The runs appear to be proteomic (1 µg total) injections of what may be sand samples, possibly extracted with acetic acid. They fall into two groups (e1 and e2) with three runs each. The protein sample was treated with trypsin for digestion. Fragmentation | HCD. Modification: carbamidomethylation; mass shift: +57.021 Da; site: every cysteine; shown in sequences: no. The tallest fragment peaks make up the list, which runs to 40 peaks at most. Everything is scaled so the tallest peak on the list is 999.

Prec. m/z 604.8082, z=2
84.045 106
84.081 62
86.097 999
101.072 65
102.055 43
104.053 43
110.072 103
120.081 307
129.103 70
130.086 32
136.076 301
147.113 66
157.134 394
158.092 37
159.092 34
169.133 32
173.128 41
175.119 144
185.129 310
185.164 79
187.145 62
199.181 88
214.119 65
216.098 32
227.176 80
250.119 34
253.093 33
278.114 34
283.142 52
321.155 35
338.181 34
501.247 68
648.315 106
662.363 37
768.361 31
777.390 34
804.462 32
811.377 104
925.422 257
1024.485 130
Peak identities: {"y1 +R": 175.119, "y2 +Y": 338.181, "y3 +Y": 501.247, "y4 +F": 648.315, "y5 +Y": 811.377, "y6 +N": 925.422, "y7 +V": 1024.485, "b2 +AL": 185.129, "y1-NH3": 158.092, "y2-NH3": 321.155, "a2": 157.134, "internal-VN": 214.119, "internal-NY-CO": 250.119, "internal-NY": 278.114, "imm(L/I)": 86.097, "imm(F)": 120.081, "imm(Y)": 136.076}
Sequence: ALVNYFYYR (prob. 99%)
PTMs: none
Chemical formula: C60H81N13O14
Error: -0.6 ppm
Backbone bonds with an ion: 7 of 8
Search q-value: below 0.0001